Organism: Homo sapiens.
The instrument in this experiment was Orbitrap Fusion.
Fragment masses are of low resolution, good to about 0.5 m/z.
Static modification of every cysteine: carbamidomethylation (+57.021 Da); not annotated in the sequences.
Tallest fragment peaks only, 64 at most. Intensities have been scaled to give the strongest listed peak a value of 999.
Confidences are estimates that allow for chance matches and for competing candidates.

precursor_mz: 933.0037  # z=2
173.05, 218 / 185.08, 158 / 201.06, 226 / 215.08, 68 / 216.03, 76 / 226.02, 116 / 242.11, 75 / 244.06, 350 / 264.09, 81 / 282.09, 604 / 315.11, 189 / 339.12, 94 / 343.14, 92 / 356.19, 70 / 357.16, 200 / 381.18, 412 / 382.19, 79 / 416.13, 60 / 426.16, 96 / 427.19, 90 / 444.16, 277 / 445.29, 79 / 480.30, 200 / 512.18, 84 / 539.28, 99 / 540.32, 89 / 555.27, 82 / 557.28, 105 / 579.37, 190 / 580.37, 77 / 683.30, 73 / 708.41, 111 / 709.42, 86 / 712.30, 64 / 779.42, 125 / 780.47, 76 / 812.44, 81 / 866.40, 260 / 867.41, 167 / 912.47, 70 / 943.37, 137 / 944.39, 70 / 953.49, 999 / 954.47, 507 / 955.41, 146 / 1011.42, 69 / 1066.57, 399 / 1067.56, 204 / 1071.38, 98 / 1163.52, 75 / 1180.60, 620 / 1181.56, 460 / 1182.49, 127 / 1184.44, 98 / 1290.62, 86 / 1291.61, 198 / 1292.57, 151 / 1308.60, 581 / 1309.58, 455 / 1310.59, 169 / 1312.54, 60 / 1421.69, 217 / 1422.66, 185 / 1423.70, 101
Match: TVNELQNLSSAEVVVPR(+10), 99%
Formula: C73[13C]6H135N19[15N]4O28
Calculated mass: 1863.9930 Da
Protein match: Insulin-like growth factor 2 mRNA-binding protein 3 (IGF2BP3, O00425)
Organism: Homo sapiens
Labelled peaks: 173.05 [a2] | 185.08 [y1] | 201.06 [b2] | 264.09 [y2-H2O] | 282.09 [y2] | 315.11 [b3] | 381.18 [y3] | 382.19 [y3 isotope] | 416.13 [a4] | 426.16 [b4-H2O] | 444.16 [b4] | 445.29 [b4 isotope] | 480.30 [y4] | 539.28 [b5-H2O] | 557.28 [b5] | 579.37 [y5] | 580.37 [y5 isotope] | 708.41 [y6] | 779.42 [y7] | 780.47 [y7 isotope] | 866.40 [y8] | 867.41 [y8 isotope] | 912.47 [b8] | 953.49 [y9] | 954.47 [y9 isotope] | 1066.57 [y10] | 1067.56 [y10 isotope] | 1163.52 [y11-NH3] | 1180.60 [y11] | 1181.56 [y11 isotope] | 1290.62 [y12-H2O] | 1291.61 [y12-NH3] | 1292.57 [y12-NH3 isotope] | 1308.60 [y12] | 1309.58 [y12 isotope] | 1421.69 [y13] | 1422.66 [y13 isotope]